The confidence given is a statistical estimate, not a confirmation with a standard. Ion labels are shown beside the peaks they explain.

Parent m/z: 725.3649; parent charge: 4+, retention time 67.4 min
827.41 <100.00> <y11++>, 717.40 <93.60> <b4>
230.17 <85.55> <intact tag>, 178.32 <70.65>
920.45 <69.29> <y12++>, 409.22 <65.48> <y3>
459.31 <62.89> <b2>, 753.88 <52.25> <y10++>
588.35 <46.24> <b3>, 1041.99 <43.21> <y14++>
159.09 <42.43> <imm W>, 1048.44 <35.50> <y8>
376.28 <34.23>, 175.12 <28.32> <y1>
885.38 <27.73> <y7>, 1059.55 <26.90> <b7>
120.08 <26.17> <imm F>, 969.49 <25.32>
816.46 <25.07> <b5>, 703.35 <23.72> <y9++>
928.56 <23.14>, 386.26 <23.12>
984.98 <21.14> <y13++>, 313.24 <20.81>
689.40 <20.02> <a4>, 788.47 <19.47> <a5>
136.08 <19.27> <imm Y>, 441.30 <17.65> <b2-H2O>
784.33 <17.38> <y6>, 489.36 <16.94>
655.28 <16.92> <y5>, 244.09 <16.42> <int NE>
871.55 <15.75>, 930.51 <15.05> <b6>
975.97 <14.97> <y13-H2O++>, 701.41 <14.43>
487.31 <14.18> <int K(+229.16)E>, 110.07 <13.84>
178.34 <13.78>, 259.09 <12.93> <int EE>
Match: TK(+229.16)EEVNEWFTK(+229.16)YTEMDYAR - 0.99
Modified residues: a TMT 6/10/11-plex tag on K2 and a TMT 6/10/11-plex tag on K11
Protein's organism: Homo sapiens
Precursor neutral mass: 2897.430 Da
Order taken from the database: T1-K2, M15-D16, Y17-A18

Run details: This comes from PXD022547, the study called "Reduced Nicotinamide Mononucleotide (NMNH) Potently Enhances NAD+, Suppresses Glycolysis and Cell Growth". Source organism: Homo sapiens. Recorded for this sample: material: cultured cells. Digest: trypsin. The spectra come from Orbitrap Fusion Lumos, and fragmentation was by HCD.